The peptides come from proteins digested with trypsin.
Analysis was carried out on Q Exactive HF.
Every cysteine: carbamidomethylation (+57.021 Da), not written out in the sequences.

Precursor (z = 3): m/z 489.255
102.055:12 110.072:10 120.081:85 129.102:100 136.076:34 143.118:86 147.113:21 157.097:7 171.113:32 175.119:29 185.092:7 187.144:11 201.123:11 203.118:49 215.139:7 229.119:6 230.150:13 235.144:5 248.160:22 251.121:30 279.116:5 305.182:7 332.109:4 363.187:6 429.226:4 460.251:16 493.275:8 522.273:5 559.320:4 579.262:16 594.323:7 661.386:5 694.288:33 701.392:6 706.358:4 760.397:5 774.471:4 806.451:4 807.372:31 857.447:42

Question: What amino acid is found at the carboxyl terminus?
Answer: R = arginine.

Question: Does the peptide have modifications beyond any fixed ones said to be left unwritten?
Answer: None to report.

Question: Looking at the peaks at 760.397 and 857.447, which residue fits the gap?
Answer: Taking the difference yields 97.050, in agreement with proline (P), residue mass 97.053.

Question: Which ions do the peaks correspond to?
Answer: 175.119: y1 +R, 460.251: y4 +GLD, 559.320: y5 +V, 760.397: y7 +SN, 857.447: y8 +P, 429.226: y8++, 493.275: y9++ +K, 594.323: y11++ +TT, 279.116: b2 +FM, 706.358: b6, 251.121: a2, 120.081: Imm-F

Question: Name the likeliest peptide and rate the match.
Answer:
1) FMTTKPSNVGLDR (confidence 0.99)

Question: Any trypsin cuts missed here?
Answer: None were missed.

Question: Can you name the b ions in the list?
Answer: b2 and b6.